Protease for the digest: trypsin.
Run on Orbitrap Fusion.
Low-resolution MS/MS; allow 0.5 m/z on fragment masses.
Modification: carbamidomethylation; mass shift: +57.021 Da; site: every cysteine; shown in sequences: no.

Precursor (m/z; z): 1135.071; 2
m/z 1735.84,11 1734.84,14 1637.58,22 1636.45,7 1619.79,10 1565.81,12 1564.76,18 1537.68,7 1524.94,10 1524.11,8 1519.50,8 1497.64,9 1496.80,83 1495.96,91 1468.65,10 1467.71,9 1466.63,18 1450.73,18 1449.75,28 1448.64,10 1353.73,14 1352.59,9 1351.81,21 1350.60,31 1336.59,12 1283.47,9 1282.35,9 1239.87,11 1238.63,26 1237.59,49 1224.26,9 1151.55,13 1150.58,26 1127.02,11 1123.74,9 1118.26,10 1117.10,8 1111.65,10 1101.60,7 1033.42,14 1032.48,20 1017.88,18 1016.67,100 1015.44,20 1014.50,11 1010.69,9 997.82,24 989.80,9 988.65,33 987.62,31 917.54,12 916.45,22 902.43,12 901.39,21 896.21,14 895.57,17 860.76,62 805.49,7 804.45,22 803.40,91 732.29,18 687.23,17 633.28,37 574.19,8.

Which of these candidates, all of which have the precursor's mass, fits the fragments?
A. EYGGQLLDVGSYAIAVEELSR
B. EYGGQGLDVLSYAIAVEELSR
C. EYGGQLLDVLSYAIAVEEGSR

Answer B: EYGGQGLDVLSYAIAVEELSR.

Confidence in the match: 99%
Fragment matches: 574.19 [b6-H2O]; 633.28 [y5]; 687.23 [b7-H2O]; 732.29 [y6]; 803.40 [y7]; 804.45 [y7 iso1]; 901.39 [b9-H2O]; 916.45 [y8]; 917.54 [y8 iso1]; 987.62 [y9]; 1014.50 [b10-H2O]; 1015.44 [b10-NH3]; 1032.48 [b10]; 1033.42 [b10 iso1]; 1101.60 [b11-H2O]; 1150.58 [y10]; 1151.55 [y10 iso1]; 1237.59 [y11]; 1238.63 [y11 iso1]; 1336.59 [b13-NH3]; 1350.60 [y12]; 1353.73 [b13]; 1448.64 [b14-H2O]; 1449.75 [y13]; 1450.73 [y13 iso1]; 1466.63 [b14]; 1467.71 [b14 iso1]; 1537.68 [b15]; 1564.76 [y14]; 1565.81 [y14 iso1]; 1619.79 [b16-NH3]; 1734.84 [y16]; 1735.84 [y16 iso1]